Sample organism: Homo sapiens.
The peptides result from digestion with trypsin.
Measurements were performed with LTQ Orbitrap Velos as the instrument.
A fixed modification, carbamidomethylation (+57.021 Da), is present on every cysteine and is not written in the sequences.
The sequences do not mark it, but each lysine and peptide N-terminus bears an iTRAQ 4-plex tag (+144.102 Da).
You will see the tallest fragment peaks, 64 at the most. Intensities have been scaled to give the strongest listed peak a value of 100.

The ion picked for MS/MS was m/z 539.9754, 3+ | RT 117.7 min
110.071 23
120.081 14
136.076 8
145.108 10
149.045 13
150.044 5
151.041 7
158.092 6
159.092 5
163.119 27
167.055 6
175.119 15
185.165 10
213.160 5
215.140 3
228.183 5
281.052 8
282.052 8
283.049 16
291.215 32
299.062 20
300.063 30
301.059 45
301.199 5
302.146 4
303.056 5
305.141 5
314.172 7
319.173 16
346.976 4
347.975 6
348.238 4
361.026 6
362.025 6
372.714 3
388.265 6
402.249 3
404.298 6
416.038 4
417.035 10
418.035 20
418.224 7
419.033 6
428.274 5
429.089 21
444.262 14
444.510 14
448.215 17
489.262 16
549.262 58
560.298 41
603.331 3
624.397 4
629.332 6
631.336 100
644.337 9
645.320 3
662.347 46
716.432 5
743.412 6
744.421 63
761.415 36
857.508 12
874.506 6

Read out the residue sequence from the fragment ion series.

A precursor at m/z 539.9754 with charge 3+ means a neutral mass of 1616.904 Da.

Stepping through the y ions from the C-terminus, beginning from water plus a proton (19.018):
y1 175.119: +156.101 = R
y3 319.173: +144.054 = maybe G + S; order not shown
y4 448.215: +129.042 = E
y5 549.262: +101.047 = T
y6 662.347: +113.085 = L/I
y7 761.415: +99.068 = V
y8 874.506: +113.091 = L/I
From the end of the y ladder to the whole peptide (MH+): 743.41 = an unassigned stretch

Here is the b series, read from the N-terminus and starting from a proton (1.007):
b1 305.141: +304.134 = C(+57.02) with the terminal +144.10
b2 418.224: +113.083 = L/I
b3 489.262: +71.038 = A
b4 560.298: +71.036 = A
b5 631.336: +71.038 = A
b6 744.421: +113.085 = L/I
b7 857.508: +113.087 = L/I

Partial sequence: CLAAALLVLTE<gap 144.054>R. I and L are not distinguished.

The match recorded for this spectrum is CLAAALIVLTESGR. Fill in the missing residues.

Gap 144.054 -> SG (144.053)
Its calculated mass is 1616.904 Da, and the precursor gives 1616.904.

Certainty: very strong
Peak labels: 145.108 is cleaved tag | 158.092 is y1-NH3 | 175.119 is y1 | 185.165 is int(IV-CO) | 213.160 is int(IV) | 215.140 is int(LT) | 302.146 is y3-NH3 | 305.141 is b1 | 319.173 is y3 | 418.224 is b2 | 448.215 is y4 | 489.262 is b3 | 549.262 is y5 | 560.298 is b4 | 631.336 is b5 | 644.337 is y6-H2O | 645.320 is y6-NH3 | 662.347 is y6 | 743.412 is y7-H2O | 744.421 is b6 | 761.415 is y7 | 857.508 is b7 | 874.506 is y8